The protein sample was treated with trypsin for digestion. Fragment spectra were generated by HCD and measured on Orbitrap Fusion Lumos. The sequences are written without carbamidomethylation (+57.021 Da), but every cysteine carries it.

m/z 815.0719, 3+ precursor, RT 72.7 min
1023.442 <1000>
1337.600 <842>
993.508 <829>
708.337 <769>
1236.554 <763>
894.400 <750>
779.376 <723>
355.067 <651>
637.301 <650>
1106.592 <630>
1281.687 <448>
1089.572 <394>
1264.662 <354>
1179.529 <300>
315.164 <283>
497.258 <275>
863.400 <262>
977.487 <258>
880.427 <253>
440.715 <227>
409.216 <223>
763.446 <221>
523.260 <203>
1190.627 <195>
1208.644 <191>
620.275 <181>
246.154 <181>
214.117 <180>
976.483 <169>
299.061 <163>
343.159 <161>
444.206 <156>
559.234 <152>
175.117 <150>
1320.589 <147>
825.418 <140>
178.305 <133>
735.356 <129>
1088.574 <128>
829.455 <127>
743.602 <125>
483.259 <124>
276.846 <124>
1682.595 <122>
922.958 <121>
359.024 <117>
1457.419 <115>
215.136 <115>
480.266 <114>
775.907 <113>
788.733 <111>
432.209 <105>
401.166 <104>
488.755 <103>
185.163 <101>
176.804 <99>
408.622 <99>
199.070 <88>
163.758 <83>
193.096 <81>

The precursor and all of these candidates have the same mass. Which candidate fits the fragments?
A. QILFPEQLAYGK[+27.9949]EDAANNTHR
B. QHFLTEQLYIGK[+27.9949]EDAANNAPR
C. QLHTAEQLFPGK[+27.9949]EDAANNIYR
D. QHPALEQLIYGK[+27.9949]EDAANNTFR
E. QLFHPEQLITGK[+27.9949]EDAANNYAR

QLFHPEQLITGK[+27.9949]EDAANNYAR, listed as E. Ion types: b and y; matched: 1 for A, 1 for B, 1 for C, 1 for D and 18 for E.

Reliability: highly likely
Explained peaks:
ion	m/z
y1	175.117
int GK[+27.9949]	214.117
int IT	215.136
y2	246.154
int TGK[+27.9949]	315.164
int GK[+27.9949]E	343.159
int K[+27.9949]ED	401.166
y3	409.216
b7++	440.715
int TGK[+27.9949]E	444.206
b8++	497.258
y4	523.260
y5-NH3	620.275
y5	637.301
y6	708.337
y7	779.376
b7-NH3	863.400
b7	880.427
y8	894.400
b8-NH3	976.483
b8	993.508
y9	1023.442
b9-H2O	1088.574
b9-NH3	1089.572
b9	1106.592
y10	1179.529
y11	1236.554
b11	1264.662
y12	1337.600